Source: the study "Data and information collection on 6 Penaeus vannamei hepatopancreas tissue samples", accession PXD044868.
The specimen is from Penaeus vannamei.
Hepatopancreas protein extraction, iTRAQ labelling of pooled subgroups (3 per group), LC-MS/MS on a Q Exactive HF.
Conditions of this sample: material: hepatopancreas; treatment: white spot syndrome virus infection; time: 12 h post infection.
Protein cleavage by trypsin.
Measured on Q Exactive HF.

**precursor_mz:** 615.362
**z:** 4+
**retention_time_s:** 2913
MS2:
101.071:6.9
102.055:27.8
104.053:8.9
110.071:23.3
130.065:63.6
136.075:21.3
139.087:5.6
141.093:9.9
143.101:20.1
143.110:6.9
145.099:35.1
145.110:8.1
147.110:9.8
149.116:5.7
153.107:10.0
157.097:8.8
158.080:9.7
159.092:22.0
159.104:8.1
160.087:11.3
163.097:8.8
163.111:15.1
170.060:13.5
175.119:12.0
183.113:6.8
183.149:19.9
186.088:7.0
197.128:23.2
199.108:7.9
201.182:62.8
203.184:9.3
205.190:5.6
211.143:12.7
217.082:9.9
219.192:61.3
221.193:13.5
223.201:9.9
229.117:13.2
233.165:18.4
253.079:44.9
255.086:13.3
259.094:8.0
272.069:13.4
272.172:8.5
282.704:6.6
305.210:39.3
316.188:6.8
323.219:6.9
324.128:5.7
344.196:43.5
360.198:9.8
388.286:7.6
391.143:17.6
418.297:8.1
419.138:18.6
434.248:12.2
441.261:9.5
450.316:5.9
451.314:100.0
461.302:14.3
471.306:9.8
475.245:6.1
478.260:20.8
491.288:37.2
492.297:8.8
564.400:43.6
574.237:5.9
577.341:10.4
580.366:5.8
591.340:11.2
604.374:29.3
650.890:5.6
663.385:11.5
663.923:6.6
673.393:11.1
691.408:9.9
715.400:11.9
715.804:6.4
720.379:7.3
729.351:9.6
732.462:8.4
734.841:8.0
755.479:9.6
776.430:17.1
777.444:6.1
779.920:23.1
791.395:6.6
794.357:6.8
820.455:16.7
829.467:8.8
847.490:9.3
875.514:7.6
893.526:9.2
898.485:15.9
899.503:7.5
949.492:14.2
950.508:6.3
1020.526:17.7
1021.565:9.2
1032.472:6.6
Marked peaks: [(102.055, "imm E"), (159.092, "imm W"), (282.704, "y_2^2"), (305.210, "whole tag"), (451.314, "y_1"), (491.288, "b_1"), (564.400, "y_2"), (604.374, "b_2"), (673.393, "b_3-H2O"), (691.408, "b_3"), (755.479, "y_8^2"), (820.455, "b_4"), (875.514, "y_5-H2O"), (893.526, "y_5"), (898.485, "b_10^2"), (949.492, "b_5"), (1020.526, "b_6")]
Shortlist: {"(itraq8)-WLSEEALK(itraq8)DDVLK(itraq8)": "confident"}
Theoretical neutral mass: 2457.4247 Da
Cleavages seen: 10 of 12
Protein: Heat shock protein 90 (C7M84_018744, A0A3R7SJB0)
Residues: 195-207
Protein's organism: Penaeus vannamei
Order taken from the database: L7-K8